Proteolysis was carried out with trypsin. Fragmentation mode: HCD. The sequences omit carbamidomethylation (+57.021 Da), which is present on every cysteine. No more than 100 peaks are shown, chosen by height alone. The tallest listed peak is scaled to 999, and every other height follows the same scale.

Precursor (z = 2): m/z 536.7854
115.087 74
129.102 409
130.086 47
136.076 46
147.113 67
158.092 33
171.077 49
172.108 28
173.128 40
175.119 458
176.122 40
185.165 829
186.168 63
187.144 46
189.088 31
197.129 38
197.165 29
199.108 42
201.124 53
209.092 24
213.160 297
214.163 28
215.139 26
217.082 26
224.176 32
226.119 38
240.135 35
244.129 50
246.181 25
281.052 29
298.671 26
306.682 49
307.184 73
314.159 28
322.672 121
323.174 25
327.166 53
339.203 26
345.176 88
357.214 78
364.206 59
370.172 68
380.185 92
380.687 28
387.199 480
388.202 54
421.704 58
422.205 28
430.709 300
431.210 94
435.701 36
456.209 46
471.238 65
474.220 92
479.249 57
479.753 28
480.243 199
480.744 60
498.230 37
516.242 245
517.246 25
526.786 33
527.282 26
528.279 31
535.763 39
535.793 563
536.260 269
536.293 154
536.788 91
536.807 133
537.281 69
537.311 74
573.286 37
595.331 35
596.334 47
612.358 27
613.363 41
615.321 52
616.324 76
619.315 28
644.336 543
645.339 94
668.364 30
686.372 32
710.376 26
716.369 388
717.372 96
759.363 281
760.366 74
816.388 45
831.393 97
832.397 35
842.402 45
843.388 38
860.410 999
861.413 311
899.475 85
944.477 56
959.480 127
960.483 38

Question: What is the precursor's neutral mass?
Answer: It comes to 1071.556 Da, via (m/z − 1.00728) × 2.

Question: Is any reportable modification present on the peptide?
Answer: No, none.

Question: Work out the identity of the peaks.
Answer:
- 175.119: y1+
- 387.199: y3+
- 516.242: y4+
- 644.336: y5+
- 322.672: y5++
- 759.363: y6+
- 380.185: y6++
- 860.410: y7+
- 430.709: y7++
- 959.480: y8+
- 480.243: y8++
- 213.160: b2+
- 686.372: b6+
- 158.092: y1-NH3+
- 370.172: y3-NH3+
- 498.230: y4-H2O+
- 314.159: y5-NH3++
- 842.402: y7-H2O+
- 843.388: y7-NH3+
- 421.704: y7-H2O++
- 471.238: y8-H2O++
- 668.364: b6-H2O+
- 185.165: a2+
- 536.788: parent++
- 173.128: int. VT-CO
- 189.088: int. TD-CO
- 201.124: int. VT
- 217.082: int. TD
- 244.129: int. DK
- 327.166: int. TDK-H2O
- 345.176: int. TDK
- 474.220: int. TDKE
- 176.122: y1+ isotope
- 186.168: a2+ isotope
- 214.163: b2+ isotope
- 323.174: y5++ isotope
- 380.687: y6++ isotope
- 388.202: y3+ isotope
- 422.205: y7-H2O++ isotope
- 431.210: y7++ isotope
- 480.744: y8++ isotope
- 517.246: y4+ isotope
- 645.339: y5+ isotope
- 760.366: y6+ isotope
- 861.413: y7+ isotope
- 960.483: y8+ isotope

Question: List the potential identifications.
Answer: IVTDKEPDR, 99%

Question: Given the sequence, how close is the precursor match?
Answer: The theoretical value, m/z 536.7853, yields a relative error of +0.2 ppm.

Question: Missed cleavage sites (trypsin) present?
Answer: Missed after K5; count 1.

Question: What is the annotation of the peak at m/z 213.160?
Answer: The peak at m/z 213.160 is assigned to b2+, which represents the first 2 residues (IV), charge 1+.

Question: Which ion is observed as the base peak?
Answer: The ion observed at m/z 860.410 is y7+. It represents the last 7 residues (TDKEPDR), charge 1+.